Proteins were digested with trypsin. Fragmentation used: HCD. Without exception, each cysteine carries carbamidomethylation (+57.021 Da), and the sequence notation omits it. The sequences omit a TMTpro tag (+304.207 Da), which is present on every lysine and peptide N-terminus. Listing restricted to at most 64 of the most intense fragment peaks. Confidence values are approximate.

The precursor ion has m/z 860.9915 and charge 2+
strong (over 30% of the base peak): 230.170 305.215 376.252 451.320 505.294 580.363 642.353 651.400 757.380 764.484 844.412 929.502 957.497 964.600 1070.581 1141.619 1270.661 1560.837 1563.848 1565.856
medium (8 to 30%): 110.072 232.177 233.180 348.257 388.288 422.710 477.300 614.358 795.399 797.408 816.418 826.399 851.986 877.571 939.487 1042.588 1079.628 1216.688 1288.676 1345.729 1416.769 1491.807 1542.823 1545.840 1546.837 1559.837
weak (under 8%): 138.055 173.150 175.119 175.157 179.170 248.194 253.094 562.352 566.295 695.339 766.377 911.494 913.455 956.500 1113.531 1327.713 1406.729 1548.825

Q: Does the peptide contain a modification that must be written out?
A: Nope.

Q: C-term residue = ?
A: K, lysine.

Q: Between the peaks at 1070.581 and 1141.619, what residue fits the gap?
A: The gap amounts to 71.038; the matching residue is alanine (A) at residue mass 71.037.

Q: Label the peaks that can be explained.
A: 451.32 y1, 580.36 y2, 651.40 y3, 764.48 y4, 877.57 y5, 964.60 y6, 1079.63 y7, 1216.69 y8, 1345.73 y9, 376.25 b1, 505.29 b2, 642.35 b3, 757.38 b4, 844.41 b5, 422.71 b5²⁺, 957.50 b6, 1070.58 b7, 1141.62 b8, 1270.66 b9, 562.35 y2-H2O, 1327.71 y9-H2O, 826.40 b5-H2O, 939.49 b6-H2O, 348.26 a1, 477.30 a2, 614.36 a3, 816.42 a5, 929.50 a6, 1042.59 a7, 851.99 precursor-H2O²⁺, 253.09 int(HD), 110.07 imm(H), 305.22 cleaved tag

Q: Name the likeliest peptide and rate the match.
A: AEHDSILAEK
Match confidence: confident, 99%